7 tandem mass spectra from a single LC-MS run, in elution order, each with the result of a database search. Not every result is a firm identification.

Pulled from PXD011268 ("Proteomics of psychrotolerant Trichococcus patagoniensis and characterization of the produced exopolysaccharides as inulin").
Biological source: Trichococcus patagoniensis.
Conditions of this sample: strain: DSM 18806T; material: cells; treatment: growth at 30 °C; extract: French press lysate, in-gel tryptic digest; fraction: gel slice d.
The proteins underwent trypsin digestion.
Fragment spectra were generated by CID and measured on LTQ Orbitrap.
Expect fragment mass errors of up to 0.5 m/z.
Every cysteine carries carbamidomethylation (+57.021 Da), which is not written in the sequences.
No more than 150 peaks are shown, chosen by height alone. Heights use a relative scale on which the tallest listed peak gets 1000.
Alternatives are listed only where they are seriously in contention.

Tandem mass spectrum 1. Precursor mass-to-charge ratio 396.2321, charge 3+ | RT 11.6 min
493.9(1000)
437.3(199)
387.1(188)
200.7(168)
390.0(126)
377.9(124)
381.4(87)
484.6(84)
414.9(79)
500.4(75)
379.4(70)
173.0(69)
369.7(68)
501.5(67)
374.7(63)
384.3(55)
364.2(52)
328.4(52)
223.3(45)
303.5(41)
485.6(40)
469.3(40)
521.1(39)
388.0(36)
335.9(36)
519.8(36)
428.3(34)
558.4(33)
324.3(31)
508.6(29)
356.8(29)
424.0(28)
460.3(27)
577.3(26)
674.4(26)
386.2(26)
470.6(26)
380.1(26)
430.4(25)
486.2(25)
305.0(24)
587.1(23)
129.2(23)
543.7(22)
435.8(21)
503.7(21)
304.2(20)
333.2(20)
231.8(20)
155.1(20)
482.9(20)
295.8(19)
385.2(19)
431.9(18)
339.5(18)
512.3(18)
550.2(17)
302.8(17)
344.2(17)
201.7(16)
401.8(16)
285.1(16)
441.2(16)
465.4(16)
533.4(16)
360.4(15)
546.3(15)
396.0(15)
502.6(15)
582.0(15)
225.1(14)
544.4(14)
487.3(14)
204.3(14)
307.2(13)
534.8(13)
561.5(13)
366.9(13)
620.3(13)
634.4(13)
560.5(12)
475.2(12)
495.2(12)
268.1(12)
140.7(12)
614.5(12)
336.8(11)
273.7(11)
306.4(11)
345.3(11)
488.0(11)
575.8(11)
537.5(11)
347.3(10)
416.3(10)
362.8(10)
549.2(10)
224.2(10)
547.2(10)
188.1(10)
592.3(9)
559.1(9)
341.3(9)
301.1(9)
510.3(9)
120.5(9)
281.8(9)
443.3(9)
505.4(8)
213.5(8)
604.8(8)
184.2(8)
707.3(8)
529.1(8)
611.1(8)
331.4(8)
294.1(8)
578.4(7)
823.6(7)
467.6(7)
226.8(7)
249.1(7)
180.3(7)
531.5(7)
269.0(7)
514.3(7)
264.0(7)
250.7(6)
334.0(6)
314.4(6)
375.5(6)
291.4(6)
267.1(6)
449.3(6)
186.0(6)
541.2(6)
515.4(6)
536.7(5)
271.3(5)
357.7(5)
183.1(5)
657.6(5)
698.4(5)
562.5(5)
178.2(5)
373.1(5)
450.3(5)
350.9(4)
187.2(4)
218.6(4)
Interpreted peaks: 674.4 -> y7, 437.3 -> y9 2+, 493.9 -> y10 2+, 558.4 -> y11 2+, 356.8 -> b7 2+, 435.8 -> b9 2+, 173.0 -> a2
Peptide: AEIAKQASAVAK
Est. probability: 98%
Taxon: Trichococcus patagoniensis

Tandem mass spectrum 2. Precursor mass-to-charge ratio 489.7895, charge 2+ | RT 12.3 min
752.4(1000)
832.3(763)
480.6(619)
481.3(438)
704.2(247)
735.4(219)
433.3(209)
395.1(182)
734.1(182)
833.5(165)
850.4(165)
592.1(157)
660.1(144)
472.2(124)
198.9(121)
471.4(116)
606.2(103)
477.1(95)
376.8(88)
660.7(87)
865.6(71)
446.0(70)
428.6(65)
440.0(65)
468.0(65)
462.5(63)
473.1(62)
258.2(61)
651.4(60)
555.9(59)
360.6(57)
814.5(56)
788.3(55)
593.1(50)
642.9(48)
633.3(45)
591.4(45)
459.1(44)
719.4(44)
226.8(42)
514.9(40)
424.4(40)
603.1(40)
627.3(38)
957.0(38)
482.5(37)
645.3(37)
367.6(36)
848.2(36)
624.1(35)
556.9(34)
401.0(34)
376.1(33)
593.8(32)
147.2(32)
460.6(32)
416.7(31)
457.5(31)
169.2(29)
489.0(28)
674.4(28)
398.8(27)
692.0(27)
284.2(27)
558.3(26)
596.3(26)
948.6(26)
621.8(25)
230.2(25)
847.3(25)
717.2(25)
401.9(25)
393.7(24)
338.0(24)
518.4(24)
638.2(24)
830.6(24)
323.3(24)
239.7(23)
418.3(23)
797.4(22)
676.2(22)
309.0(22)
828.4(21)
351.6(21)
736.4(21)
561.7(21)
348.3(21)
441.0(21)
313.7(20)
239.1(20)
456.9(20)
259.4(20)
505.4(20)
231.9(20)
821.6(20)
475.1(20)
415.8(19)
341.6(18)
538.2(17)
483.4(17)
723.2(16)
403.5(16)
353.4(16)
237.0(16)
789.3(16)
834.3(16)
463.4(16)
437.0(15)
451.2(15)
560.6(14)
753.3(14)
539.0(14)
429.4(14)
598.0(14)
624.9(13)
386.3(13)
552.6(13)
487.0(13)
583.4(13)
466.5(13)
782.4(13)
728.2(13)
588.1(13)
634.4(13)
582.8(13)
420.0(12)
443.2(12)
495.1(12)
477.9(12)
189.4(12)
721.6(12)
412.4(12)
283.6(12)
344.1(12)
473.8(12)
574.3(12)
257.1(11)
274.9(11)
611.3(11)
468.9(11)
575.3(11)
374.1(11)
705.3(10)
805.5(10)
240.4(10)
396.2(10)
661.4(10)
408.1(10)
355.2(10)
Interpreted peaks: 376.1 -> y3, 752.4 -> y6, 376.8 -> y6 2+, 433.3 -> y7 2+, 284.2 -> b3, 704.2 -> b6, 832.3 -> b7, 734.1 -> y6-H2O, 735.4 -> y6-NH3, 198.9 -> a2, 480.6 -> precursor-H2O 2+, 705.3 -> b6 iso1, 736.4 -> y6-NH3 iso1, 753.3 -> y6 iso1, 833.5 -> b7 iso1
Peptide: LIGRYTQK
Est. probability: 85%
Taxon: Trichococcus patagoniensis

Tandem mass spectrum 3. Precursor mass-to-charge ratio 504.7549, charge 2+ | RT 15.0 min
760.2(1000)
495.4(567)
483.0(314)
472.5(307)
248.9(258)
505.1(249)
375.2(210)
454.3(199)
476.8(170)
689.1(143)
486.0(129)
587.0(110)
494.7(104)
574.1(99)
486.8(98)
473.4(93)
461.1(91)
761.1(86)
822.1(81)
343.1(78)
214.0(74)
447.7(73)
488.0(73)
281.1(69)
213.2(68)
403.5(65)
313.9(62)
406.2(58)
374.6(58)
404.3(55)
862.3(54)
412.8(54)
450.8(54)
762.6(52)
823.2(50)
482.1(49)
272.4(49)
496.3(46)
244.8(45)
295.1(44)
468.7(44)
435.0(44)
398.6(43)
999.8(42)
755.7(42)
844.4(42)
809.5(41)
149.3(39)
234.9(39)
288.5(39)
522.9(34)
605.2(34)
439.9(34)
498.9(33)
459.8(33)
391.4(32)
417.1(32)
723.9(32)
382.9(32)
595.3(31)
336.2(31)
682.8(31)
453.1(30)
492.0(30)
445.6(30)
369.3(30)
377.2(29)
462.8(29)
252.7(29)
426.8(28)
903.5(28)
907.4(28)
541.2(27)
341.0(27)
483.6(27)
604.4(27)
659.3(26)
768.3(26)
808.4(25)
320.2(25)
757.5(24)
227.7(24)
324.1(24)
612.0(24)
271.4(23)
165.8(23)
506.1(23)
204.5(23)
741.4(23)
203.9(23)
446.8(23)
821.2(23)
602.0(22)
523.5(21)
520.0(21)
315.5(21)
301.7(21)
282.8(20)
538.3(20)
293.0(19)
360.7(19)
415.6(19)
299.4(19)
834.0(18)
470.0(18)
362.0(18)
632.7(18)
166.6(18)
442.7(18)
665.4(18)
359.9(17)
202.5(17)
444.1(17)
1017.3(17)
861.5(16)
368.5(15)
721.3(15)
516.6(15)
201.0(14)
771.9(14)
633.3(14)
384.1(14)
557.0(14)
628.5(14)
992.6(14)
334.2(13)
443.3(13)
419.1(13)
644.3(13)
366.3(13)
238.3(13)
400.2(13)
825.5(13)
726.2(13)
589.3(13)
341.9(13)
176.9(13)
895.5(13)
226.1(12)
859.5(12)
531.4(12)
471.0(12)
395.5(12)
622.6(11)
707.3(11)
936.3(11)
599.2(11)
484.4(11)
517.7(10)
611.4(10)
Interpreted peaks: 203.9 -> y2, 574.1 -> y6, 689.1 -> y7, 760.2 -> y8, 454.3 -> y9 2+, 248.9 -> b2, 435.0 -> b4, 862.3 -> b9, 486.0 -> y5-NH3, 587.0 -> b6-H2O, 495.4 -> precursor-H2O 2+, 761.1 -> y8 iso1
Peptide: TM(+15.99)ADAVSIGK
Est. probability: 70%

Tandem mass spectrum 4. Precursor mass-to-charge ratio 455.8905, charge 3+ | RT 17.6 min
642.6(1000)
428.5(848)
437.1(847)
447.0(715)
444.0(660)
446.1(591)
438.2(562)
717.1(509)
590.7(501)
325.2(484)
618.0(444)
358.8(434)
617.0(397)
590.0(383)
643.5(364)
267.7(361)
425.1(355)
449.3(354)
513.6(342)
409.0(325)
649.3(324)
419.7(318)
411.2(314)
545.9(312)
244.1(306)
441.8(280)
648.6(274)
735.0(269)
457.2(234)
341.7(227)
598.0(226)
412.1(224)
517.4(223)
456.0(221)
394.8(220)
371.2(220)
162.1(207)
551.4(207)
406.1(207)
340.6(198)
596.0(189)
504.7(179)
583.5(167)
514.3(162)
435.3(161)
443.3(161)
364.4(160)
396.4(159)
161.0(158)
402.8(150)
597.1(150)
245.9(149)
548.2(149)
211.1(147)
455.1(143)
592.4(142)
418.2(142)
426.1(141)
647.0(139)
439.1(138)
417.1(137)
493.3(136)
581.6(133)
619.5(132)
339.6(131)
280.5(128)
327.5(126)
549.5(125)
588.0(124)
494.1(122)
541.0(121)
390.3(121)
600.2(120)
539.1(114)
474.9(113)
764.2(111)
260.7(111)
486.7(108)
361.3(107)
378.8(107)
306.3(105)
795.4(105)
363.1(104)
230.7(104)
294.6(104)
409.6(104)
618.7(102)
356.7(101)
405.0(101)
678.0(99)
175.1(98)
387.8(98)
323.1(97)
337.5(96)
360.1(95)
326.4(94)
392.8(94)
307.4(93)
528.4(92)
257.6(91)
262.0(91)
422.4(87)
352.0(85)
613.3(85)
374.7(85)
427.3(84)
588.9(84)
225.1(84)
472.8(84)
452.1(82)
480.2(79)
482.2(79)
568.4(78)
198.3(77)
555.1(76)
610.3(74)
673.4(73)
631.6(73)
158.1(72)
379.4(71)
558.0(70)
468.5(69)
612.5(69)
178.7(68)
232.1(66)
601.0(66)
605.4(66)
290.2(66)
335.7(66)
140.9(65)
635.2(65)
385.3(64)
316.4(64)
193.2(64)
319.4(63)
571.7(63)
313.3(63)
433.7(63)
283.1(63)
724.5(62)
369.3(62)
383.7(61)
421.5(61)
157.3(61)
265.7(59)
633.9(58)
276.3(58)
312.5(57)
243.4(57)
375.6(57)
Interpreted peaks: none
Peptide: unassigned

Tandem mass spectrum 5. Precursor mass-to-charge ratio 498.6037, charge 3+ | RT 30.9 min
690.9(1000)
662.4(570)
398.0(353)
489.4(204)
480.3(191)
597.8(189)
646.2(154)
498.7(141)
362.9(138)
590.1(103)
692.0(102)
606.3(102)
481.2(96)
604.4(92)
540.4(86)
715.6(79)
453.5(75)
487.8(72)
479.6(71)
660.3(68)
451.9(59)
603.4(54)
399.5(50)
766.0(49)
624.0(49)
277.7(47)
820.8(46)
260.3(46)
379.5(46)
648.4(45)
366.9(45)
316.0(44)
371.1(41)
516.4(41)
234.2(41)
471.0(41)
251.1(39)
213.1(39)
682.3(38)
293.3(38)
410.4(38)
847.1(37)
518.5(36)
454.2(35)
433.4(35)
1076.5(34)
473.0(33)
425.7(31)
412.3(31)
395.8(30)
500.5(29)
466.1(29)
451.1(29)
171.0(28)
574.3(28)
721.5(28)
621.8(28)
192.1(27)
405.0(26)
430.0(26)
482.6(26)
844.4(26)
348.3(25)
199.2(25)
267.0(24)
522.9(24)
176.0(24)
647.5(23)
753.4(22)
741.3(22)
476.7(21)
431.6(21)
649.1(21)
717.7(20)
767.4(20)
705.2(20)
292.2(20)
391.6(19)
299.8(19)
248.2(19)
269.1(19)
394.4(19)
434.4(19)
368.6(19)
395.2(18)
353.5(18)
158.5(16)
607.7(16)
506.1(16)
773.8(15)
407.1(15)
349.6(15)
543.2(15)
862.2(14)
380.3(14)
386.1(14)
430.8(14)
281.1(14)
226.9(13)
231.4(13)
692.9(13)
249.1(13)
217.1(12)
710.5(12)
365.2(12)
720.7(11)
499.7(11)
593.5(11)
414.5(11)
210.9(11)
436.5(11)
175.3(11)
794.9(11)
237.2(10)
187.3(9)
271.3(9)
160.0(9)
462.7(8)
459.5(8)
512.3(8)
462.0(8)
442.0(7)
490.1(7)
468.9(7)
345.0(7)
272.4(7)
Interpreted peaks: 606.3 -> y6, 753.4 -> y7, 540.4 -> y10 2+, 597.8 -> y11 2+, 662.4 -> y12 2+, 690.9 -> y13 2+, 171.0 -> b2, 741.3 -> b7, 624.0 -> b12 2+, 454.2 -> b5-H2O
Peptide: IGEDGRLFGSITTK
Est. probability: 98%
Taxon: Trichococcus patagoniensis

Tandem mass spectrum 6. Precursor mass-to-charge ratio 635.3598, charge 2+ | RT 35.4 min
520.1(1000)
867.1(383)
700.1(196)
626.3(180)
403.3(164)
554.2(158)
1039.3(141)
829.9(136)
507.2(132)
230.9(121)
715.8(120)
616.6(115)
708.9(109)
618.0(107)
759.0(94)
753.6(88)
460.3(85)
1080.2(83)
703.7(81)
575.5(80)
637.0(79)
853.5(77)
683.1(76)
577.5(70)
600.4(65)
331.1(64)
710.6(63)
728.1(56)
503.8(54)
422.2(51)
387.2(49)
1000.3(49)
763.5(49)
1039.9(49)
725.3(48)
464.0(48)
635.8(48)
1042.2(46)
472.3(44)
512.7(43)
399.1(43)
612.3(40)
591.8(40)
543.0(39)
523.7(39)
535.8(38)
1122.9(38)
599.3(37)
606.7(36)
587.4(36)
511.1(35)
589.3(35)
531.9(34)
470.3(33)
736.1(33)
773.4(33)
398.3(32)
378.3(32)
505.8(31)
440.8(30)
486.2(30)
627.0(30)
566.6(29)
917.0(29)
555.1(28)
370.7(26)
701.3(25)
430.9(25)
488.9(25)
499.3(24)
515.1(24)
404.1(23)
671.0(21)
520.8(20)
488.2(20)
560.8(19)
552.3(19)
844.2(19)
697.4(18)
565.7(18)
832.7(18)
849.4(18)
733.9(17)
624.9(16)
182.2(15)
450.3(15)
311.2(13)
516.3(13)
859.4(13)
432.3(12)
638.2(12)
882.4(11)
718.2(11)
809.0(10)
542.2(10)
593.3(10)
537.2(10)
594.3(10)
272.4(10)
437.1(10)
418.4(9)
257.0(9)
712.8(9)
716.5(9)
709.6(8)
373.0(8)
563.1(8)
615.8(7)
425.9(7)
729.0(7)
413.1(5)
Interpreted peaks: none
Peptide: unassigned

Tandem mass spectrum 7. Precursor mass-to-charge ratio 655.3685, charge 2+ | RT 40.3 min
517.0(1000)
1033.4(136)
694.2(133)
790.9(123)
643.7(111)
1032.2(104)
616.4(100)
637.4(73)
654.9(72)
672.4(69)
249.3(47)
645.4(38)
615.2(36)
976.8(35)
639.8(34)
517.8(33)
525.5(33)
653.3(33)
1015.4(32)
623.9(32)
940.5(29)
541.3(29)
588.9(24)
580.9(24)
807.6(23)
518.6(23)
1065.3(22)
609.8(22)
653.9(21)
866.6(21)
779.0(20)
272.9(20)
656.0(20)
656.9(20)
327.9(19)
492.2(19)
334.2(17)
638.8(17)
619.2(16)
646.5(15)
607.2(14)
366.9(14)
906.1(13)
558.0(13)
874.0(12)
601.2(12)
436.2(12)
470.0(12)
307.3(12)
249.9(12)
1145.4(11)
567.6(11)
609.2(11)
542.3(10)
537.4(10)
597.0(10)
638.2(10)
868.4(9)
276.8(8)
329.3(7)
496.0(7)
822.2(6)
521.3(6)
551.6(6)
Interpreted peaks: none
Peptide: none found